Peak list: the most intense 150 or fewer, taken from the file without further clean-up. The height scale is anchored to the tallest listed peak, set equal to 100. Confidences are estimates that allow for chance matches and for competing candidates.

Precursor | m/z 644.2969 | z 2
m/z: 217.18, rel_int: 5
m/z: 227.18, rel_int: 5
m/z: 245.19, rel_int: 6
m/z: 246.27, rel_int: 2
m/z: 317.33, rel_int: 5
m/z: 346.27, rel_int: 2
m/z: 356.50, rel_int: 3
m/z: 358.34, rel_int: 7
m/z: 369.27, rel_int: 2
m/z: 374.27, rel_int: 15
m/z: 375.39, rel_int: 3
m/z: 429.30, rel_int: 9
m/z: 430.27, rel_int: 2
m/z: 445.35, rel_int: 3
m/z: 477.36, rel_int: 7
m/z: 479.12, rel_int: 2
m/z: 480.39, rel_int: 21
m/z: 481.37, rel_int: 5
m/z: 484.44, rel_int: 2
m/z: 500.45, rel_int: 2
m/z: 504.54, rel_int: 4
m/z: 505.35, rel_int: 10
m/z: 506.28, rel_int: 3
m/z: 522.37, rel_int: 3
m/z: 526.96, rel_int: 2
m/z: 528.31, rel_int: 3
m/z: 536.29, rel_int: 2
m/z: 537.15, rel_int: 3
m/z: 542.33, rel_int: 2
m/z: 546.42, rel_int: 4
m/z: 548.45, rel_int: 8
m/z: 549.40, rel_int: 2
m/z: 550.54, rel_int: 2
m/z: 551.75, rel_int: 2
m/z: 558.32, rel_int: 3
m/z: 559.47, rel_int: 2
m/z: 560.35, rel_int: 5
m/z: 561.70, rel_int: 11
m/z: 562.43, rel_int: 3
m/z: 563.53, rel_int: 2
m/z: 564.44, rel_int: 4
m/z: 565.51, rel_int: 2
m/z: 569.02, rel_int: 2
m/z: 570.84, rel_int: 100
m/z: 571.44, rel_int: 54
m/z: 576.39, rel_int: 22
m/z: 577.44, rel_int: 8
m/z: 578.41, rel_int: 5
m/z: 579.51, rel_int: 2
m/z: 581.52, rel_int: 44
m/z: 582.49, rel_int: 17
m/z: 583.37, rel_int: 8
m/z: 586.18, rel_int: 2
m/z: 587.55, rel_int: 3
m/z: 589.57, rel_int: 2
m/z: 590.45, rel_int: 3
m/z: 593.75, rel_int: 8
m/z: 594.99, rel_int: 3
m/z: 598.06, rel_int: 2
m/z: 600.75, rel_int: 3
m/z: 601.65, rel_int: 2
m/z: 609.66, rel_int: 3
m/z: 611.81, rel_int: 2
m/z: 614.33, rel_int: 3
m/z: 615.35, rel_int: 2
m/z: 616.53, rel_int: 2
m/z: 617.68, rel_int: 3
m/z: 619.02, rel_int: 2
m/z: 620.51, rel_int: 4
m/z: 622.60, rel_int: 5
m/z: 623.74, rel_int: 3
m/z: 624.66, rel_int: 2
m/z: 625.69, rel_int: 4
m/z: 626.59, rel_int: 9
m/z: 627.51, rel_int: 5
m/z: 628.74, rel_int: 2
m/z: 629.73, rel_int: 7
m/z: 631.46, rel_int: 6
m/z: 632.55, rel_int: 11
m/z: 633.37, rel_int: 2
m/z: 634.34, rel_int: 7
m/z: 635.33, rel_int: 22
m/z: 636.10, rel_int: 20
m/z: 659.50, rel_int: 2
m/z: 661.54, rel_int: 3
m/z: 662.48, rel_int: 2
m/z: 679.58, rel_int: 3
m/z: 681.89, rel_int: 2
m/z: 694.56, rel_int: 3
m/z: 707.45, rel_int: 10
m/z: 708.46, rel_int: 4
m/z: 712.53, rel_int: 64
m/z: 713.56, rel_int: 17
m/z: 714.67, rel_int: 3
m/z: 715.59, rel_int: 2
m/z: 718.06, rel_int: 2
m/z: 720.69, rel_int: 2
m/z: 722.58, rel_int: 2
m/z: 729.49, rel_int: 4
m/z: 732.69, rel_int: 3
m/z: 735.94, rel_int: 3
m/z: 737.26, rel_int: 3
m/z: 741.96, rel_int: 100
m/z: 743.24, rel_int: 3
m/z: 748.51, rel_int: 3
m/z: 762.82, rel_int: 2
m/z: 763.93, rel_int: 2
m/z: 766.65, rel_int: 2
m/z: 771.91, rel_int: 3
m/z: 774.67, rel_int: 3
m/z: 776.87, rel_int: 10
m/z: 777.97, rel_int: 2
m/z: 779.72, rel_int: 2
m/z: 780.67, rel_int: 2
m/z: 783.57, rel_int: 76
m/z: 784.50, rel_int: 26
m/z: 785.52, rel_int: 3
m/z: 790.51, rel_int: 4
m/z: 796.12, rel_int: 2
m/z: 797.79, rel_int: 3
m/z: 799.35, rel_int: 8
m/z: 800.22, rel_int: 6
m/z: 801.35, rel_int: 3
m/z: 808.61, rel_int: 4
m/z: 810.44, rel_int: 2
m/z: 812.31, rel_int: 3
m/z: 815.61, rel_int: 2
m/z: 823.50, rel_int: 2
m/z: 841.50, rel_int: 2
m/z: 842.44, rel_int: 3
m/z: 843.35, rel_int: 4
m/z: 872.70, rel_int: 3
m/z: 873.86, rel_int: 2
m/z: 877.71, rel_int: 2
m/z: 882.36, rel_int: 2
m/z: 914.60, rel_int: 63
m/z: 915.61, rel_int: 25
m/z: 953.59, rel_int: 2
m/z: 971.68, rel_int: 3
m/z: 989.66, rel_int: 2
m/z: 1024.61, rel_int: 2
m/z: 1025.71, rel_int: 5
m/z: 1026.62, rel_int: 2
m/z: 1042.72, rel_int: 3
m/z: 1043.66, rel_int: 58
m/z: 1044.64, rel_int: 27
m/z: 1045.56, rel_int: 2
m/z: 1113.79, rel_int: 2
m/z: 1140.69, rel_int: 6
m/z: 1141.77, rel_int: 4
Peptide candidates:
#1 FPEMAMTYAAR	secure, 99%
Share of listed intensity explained: 55%
Bond coverage: 8 of 10
Order taken from the database: A9-R11
Annotation: 317.33 is y3 | 480.39 is y4 | 581.52 is y5 | 712.53 is y6 | 783.57 is y7 | 914.60 is y8 | 1043.66 is y9 | 1140.69 is y10 | 570.84 is y10(2+) | 245.19 is b2 | 374.27 is b3 | 505.35 is b4 | 576.39 is b5 | 707.45 is b6 | 564.44 is y5-NH3 | 790.51 is b7-H2O | 953.59 is b8-H2O | 1024.61 is b9-H2O | 477.36 is a4 | 635.33 is p-H2O(2+) | 375.39 is b3 isotope | 481.37 is y4 isotope | 506.28 is b4 isotope | 577.44 is b5 isotope | 582.49 is y5 isotope | 708.46 is b6 isotope | 713.56 is y6 isotope | 784.50 is y7 isotope | 915.61 is y8 isotope | 1044.64 is y9 isotope | 1141.77 is y10 isotope

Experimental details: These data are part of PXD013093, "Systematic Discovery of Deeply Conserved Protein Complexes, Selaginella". This one is from Selaginella moellendorffii. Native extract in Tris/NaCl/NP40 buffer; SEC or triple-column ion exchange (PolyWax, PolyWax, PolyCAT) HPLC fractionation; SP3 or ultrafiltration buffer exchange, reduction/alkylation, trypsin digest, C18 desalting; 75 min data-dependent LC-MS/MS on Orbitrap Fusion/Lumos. Sample details: run type: fraction series; material: green tissue; extract: native protein extract, size exclusion chromatography; fraction: SEC fraction 26. Protein cleavage by trypsin. Mass spectrometer: Orbitrap Fusion Lumos. Fragment masses are of low resolution, good to about 0.5 m/z.